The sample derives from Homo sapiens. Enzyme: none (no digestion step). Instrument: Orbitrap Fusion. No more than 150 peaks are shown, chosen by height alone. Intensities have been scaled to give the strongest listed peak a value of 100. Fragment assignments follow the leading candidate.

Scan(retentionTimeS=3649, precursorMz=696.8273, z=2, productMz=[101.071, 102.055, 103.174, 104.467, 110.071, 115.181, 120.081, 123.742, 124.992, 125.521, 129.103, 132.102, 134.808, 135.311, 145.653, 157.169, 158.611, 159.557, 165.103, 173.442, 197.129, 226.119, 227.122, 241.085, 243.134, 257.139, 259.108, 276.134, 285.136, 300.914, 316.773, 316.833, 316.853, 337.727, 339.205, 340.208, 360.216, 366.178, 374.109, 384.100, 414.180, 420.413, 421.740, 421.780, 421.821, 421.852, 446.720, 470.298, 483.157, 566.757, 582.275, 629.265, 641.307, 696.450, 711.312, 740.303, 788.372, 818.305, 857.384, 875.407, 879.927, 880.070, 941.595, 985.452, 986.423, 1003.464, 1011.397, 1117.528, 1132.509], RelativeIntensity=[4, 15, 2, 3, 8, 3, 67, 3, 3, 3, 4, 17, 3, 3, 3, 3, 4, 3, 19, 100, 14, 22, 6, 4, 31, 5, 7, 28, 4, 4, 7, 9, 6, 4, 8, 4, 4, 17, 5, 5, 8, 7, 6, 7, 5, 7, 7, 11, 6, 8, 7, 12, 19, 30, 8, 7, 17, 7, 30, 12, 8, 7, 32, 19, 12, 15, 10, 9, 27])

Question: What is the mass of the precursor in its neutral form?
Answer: Applying (m/z − 1.00728) × 2 yields 1391.640 Da.

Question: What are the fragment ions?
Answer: 132.102 y1 +L, 1117.528 y9, 276.134 b2 +FQ, 641.307 b5 +VEH, 788.372 b6 +F, 875.407 b7 +S, 1003.464 b8 +Q, 1132.509 b9 +E, 566.757 b9^2, 243.134 y2-H2O, 259.108 b2-NH3, 985.452 b8-H2O, 257.139 internal-HF-CO, 285.136 internal-HF, 366.178 internal-VEH, 414.180 internal-EHF, 101.071 imm Q, 102.055 imm E, 110.071 imm H, 120.081 imm F

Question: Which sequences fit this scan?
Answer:
#1 FQVEHFSQEEL (near certain, 99%)

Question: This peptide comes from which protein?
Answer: CDK5 regulatory subunit-associated protein 2 (CDK5RAP2, Q96SN8), residues 643 to 653.